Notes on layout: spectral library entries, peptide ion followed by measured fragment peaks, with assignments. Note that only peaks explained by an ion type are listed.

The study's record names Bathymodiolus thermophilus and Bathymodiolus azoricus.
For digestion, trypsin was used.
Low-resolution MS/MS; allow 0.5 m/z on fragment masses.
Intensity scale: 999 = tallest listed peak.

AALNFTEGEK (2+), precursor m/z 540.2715
256.25 / 96 (b3); 333.29 / 102 (y3); 370.34 / 84 (b4); 462.31 / 93 (y4); 469.41 / 999 (y8 2+); 500.31 / 128 (b5-NH3); 504.96 / 154 (y9 2+); 517.29 / 167 (b5)
531.05 / 577 (parent-H2O 2+); 563.23 / 339 (y5); 564.27 / 82 (y5 isotope); 710.42 / 333 (y6); 711.53 / 152 (y6 isotope); 824.43 / 646 (y7); 825.41 / 221 (y7 isotope); 933.55 / 149 (b9)
934.47 / 88 (b9 isotope); 937.46 / 316 (y8); 938.60 / 107 (y8 isotope)
ID confidence: 0.99

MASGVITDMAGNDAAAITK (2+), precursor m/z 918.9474
432.22 / 126 (y4); 559.40 / 253 (b6); 642.45 / 118 (b7-H2O); 689.43 / 152 (y7); 860.39 / 999 (y9); 861.44 / 354 (y9 isotope); 910.00 / 303 (parent-H2O 2+); 931.60 / 152 (y10)
977.49 / 253 (b10); 978.57 / 135 (b10 isotope); 1062.55 / 177 (y11); 1177.58 / 211 (y12); 1278.70 / 379 (y13); 1391.75 / 519 (y14); 1392.77 / 240 (y14 isotope); 1490.91 / 118 (y15)
1589.83 / 240 (b17)
ID confidence: 0.99